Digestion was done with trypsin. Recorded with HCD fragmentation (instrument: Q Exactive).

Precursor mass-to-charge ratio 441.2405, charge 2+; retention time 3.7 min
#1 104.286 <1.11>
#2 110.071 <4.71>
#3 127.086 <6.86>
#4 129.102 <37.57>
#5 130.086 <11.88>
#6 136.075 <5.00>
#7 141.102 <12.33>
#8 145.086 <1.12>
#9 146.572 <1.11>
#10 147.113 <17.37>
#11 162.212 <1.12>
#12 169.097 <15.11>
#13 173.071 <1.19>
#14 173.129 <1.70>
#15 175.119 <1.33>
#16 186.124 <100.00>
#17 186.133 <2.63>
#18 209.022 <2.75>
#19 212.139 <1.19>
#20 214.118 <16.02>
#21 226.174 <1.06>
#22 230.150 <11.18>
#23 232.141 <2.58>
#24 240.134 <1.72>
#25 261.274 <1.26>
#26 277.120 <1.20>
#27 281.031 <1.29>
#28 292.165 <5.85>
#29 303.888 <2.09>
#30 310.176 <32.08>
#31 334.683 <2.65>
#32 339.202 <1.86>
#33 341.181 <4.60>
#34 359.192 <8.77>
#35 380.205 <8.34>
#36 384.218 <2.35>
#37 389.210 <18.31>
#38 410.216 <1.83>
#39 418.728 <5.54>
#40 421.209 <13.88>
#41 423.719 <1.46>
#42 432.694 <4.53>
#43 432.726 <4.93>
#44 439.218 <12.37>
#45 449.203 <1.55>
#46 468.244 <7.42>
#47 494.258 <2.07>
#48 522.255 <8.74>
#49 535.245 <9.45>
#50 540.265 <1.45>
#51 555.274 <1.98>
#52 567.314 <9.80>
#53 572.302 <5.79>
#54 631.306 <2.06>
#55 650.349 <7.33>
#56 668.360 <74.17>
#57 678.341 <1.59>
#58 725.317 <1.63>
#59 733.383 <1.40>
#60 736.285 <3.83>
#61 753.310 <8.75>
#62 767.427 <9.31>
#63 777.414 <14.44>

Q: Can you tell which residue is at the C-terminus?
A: K, lysine.

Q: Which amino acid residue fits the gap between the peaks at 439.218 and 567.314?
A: Observed 128.096, residue mass 128.095, matched to lysine (K).

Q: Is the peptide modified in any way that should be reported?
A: Negative.

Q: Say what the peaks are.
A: y1-H2O 129.102 | y1-NH3 130.086 | imm(Y) 136.075 | y1 147.113 | a2 186.124 | int(TK-H2O) 212.139 | b2 214.118 | int(TK) 230.150 | y2-H2O 292.165 | y2 310.176 | y5++ 334.683 | int(TKE-H2O) 341.181 | int(TKE) 359.192 | y6++ 384.218 | y3-H2O 421.209 | parent-NH3++ 432.726 | y3 439.218 | int(TKEY) 522.255 | b5-NH3 555.274 | y4 567.314 | b5 572.302 | y5-H2O 650.349 | y5 668.360 | y6 767.427

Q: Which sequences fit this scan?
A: {"NVTKEYK": "high, 99%"}

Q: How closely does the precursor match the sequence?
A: Theoretical m/z = 441.2400, thus error = +1.2 ppm.

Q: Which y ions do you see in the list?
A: y1, y2, y3, y4, y5 and y6.

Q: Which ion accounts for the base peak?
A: m/z 186.124 is due to a2, that is, the first 2 residues (NV), charge 1+, minus CO.